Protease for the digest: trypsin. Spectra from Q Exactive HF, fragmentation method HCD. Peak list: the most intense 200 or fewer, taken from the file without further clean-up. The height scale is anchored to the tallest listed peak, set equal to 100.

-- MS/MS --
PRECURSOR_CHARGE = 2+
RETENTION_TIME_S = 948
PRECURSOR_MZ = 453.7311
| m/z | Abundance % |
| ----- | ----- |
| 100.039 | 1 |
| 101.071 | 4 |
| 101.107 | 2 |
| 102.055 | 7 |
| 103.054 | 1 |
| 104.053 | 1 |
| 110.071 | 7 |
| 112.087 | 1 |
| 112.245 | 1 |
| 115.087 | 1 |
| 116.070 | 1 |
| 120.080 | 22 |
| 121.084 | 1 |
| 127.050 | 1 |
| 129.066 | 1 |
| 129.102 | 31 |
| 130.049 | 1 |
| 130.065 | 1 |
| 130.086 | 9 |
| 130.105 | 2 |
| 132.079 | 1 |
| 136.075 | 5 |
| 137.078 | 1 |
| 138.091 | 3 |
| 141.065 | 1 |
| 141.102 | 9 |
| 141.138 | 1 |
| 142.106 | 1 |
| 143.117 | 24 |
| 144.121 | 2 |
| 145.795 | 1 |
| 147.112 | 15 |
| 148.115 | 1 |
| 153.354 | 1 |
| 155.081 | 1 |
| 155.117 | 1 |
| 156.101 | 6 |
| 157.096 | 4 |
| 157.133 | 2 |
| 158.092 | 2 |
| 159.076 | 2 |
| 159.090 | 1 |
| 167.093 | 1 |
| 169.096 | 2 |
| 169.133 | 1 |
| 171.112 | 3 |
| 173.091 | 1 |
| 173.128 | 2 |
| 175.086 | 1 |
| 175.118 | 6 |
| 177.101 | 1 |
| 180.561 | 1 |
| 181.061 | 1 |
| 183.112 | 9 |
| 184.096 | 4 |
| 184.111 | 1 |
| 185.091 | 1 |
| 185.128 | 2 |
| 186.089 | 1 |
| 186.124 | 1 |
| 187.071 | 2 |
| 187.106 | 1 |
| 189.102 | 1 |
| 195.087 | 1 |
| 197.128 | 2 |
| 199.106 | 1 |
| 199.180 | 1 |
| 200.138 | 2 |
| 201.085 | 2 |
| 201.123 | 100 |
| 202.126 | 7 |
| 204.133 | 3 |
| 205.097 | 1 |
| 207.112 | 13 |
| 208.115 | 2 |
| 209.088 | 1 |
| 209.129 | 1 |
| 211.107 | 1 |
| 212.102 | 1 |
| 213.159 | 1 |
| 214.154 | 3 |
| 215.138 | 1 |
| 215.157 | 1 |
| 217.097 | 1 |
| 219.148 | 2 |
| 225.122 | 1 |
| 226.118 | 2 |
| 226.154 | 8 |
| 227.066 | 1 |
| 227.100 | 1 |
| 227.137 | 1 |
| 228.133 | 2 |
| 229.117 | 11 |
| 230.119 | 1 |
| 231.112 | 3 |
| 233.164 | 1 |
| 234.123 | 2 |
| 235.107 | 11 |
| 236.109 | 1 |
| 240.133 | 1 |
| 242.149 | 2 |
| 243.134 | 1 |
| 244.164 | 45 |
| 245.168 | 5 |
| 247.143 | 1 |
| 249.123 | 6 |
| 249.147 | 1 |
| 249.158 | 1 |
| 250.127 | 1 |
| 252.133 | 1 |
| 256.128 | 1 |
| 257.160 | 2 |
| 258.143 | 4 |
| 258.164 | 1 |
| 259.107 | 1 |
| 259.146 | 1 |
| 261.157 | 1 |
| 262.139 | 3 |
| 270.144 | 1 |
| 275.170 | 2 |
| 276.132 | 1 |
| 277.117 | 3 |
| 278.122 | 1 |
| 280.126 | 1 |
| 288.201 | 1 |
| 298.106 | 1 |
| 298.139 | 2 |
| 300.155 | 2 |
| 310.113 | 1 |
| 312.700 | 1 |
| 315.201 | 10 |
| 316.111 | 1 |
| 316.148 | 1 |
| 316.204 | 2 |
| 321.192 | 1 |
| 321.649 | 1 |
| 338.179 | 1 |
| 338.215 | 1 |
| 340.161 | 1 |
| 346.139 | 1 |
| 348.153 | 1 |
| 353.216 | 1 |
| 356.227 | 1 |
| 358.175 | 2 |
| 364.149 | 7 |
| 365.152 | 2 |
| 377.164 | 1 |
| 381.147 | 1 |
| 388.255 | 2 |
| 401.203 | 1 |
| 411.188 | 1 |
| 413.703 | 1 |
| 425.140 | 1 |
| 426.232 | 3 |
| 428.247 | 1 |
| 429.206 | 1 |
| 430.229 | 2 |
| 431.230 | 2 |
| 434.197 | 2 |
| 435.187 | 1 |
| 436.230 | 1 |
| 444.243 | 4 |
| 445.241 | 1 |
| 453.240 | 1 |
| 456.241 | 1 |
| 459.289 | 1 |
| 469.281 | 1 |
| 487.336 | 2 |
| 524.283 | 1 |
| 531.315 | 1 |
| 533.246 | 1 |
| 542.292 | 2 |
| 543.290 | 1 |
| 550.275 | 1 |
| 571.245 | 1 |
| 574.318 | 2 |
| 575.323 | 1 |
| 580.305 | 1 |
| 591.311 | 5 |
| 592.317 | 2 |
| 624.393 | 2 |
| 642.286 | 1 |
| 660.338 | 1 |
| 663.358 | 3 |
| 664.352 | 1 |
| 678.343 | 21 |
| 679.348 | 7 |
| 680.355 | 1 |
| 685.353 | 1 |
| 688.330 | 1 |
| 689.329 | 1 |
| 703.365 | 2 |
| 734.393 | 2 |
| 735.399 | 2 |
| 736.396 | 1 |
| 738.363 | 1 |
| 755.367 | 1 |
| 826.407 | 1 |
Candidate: DISFEAPK, 0.75; or DLSFEAPK, 0.20
The sequence fits with Ile and with Leu.
Precursor neutral mass: 905.448 Da
Matched peaks (top candidate): {"101.11": "imm. K", "102.06": "imm. E", "120.08": "imm. F", "121.08": "imm. F isotope", "129.10": "y1-H2O", "130.09": "y1-NH3", "141.10": "AP-CO internal", "142.11": "AP-CO internal isotope", "147.11": "y1", "148.12": "y1 isotope", "169.10": "AP internal", "173.09": "EA-CO internal", "201.09": "EA internal", "201.12": "a2", "202.13": "a2 isotope", "207.11": "SF-CO internal", "208.12": "SF-CO internal isotope", "211.11": "b2-H2O", "217.10": "SF-H2O internal", "226.15": "y2-H2O", "227.14": "y2-NH3", "229.12": "b2", "230.12": "b2 isotope", "235.11": "SF internal", "236.11": "SF internal isotope", "244.16": "y2", "245.17": "y2 isotope", "249.12": "FE-CO internal", "250.13": "FE-CO internal isotope", "259.11": "FE-H2O internal", "277.12": "FE internal", "278.12": "FE internal isotope", "298.14": "b3-H2O", "315.20": "y3", "316.15": "b3", "316.20": "y3 isotope", "346.14": "SFE-H2O internal", "348.15": "FEA internal", "364.15": "SFE internal", "365.15": "SFE internal isotope", "426.23": "y4-H2O", "435.19": "SFEA internal", "444.24": "y4", "591.31": "y5", "592.32": "y5 isotope", "660.34": "y6-H2O", "678.34": "y6", "679.35": "y6 isotope", "680.36": "y6 2nd isotope"}